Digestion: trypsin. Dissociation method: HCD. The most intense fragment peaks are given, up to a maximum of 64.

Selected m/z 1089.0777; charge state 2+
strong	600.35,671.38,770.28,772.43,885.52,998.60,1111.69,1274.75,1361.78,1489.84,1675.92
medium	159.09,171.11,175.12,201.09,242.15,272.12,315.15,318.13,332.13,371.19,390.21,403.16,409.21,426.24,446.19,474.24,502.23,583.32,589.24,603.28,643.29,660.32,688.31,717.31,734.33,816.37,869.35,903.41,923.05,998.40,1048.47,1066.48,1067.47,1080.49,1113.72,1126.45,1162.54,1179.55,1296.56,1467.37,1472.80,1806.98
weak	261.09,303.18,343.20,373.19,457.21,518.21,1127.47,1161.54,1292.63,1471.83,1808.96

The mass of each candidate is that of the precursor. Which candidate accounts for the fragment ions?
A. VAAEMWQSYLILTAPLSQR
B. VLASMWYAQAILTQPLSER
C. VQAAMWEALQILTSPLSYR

Candidate A, VAAEMWQSYLILTAPLSQR. The counts of b and y ions that match are 24 for A, 1 for B and 3 for C.

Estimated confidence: 99%
Fragment annotation:
175.12,y1
303.18,y2
390.21,y3
600.35,y5
671.38,y6
772.43,y7
885.52,y8
998.60,y9
1111.69,y10
1274.75,y11
1361.78,y12
1489.84,y13
1675.92,y14
1806.98,y15
171.11,b2
242.15,b3
371.19,b4
502.23,b5
688.31,b6
816.37,b7
903.41,b8
1066.48,b9
1179.55,b10
1292.63,b11
373.19,y3-NH3
583.32,y5-NH3
1471.83,y13-H2O
1472.80,y13-NH3
1048.47,b9-H2O
1161.54,b10-H2O
1162.54,b10-NH3
343.20,a4
474.24,a5
660.32,a6
201.09,internal AE
261.09,internal EM
272.12,internal AAE
315.15,internal WQ
318.13,internal MW
332.13,internal AEM
426.24,internal PLSQ
446.19,internal MWQ
518.21,internal AEMW
159.09,immonium W